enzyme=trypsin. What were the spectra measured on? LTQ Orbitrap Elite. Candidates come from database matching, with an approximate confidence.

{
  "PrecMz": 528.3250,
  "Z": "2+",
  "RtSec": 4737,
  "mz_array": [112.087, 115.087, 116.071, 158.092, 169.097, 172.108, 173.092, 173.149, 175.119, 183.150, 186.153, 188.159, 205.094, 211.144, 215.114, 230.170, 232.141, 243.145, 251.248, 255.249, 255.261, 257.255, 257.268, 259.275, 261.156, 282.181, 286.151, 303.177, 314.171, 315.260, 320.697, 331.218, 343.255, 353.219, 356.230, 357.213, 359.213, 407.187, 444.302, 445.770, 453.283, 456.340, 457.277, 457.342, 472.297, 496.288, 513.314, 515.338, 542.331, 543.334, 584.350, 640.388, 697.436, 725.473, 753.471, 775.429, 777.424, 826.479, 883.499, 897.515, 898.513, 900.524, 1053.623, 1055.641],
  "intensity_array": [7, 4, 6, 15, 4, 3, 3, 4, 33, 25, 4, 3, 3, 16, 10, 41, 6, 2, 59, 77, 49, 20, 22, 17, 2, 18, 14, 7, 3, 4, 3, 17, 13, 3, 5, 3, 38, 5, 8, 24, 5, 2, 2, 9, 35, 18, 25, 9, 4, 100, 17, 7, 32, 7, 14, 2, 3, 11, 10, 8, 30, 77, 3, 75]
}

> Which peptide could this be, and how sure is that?
1. [TMT6plex]-ELAPIAGR (high, 99%)

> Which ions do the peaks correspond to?
175.119 (y(1)), 232.141 (y(2)), 303.177 (y(3)), 513.314 (y(5)), 584.350 (y(6)), 697.436 (y(7)), 359.213 (b(1)), 472.297 (b(2)), 543.334 (b(3)), 640.388 (b(4)), 753.471 (b(5)), 158.092 (y(1)-NH3), 215.114 (y(2)-NH3), 286.151 (y(3)-NH3), 496.288 (y(5)-NH3), 331.218 (a(1)), 444.302 (a(2)), 515.338 (a(3)), 725.473 (a(5)), 1055.641 (precursor), 282.181 (internal LAP), 353.219 (internal APIA), 112.087 (R-NH3 immonium), 230.170 (tag ion)

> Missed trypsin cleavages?
None present.